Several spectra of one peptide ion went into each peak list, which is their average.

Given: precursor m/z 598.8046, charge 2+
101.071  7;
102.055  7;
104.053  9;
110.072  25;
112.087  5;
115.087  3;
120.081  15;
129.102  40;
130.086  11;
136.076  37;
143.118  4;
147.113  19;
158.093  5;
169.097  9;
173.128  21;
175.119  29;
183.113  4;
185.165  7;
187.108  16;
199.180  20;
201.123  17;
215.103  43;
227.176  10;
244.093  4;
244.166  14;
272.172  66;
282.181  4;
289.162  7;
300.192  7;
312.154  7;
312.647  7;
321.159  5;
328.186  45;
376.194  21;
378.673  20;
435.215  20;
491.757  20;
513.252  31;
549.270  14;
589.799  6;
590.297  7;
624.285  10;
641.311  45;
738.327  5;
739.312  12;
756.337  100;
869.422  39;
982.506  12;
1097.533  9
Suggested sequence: VDLLN[+0.9840]QHSNR
Probability: 99%
Elemental formula: C49H81N17O18
Monoisotopic mass: 1195.5945 Da
Taxon: Escherichia coli
Order not shown by the fragments: none
Peak assignments:
101.071  7 [imm. Q];
102.055  7 [?];
104.053  9 [?];
110.072  25 [imm. H];
112.087  5 [imm. R-NH3];
115.087  3 [?];
120.081  15 [?];
129.102  40 [?];
130.086  11 [?];
136.076  37 [?];
143.118  4 [?];
147.113  19 [?];
158.093  5 [y1-NH3];
169.097  9 [?];
173.128  21 [?];
175.119  29 [y1];
183.113  4 [?];
185.165  7 [?];
187.108  16 [a2];
199.180  20 [internal LL-CO];
201.123  17 [?];
215.103  43 [b2];
227.176  10 [internal LL];
244.093  4 [internal N[+0.9840]Q];
244.166  14 [?];
272.172  66 [?];
282.181  4 [?];
289.162  7 [y2];
300.192  7 [a3];
312.154  7 [y5-H2O²⁺];
312.647  7 [y5-NH3²⁺];
321.159  5 [y5²⁺];
328.186  45 [b3];
376.194  21 [y3];
378.673  20 [y6²⁺];
435.215  20 [y7²⁺];
491.757  20 [y8²⁺];
513.252  31 [y4];
549.270  14 [y9²⁺];
589.799  6 [precursor-H2O²⁺];
590.297  7 [precursor-NH3²⁺];
624.285  10 [y5-NH3];
641.311  45 [y5];
738.327  5 [y6-H2O];
739.312  12 [y6-NH3];
756.337  100 [y6];
869.422  39 [y7];
982.506  12 [y8];
1097.533  9 [y9]

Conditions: The sample comes from Escherichia coli. The peptide ions were fragmented by HCD.